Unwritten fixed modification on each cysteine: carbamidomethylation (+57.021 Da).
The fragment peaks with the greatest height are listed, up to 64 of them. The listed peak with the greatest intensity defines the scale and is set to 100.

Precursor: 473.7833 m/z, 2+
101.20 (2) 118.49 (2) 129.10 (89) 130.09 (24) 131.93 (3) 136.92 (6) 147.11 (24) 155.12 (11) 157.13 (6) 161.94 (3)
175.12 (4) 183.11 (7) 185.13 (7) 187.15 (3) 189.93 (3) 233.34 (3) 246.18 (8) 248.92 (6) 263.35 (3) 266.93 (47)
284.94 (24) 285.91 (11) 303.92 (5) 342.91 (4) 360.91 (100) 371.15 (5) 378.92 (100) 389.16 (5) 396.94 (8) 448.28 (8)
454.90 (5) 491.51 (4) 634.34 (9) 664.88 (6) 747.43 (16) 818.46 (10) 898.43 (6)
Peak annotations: 129.10 = y1-H2O, 130.09 = y1-NH3, 147.11 = y1, 183.11 = b2-NH3, 246.18 = y2, 448.28 = y4, 634.34 = y6, 747.43 = y7, 818.46 = y8
Best match: KALADTTVK
Confidence: high
Elemental formula: C41H75N11O14; Monoisotopic mass: 945.5495 Da; Precursor error: +2.7 ppm; Backbone bonds with an ion: 6 of 8; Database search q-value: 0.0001; Protein match: Deoxyribose-phosphate aldolase (deoC, A0A0B7GYM3); Protein positions: 48-56

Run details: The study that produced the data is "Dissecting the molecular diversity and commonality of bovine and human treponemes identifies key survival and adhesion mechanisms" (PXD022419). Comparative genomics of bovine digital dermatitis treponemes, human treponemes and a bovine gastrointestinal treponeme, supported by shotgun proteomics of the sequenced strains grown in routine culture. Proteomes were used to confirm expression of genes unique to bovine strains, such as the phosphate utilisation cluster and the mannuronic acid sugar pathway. Recorded for this sample: material: cell pellet. enzyme=trypsin. MS/MS acquired on Q Exactive.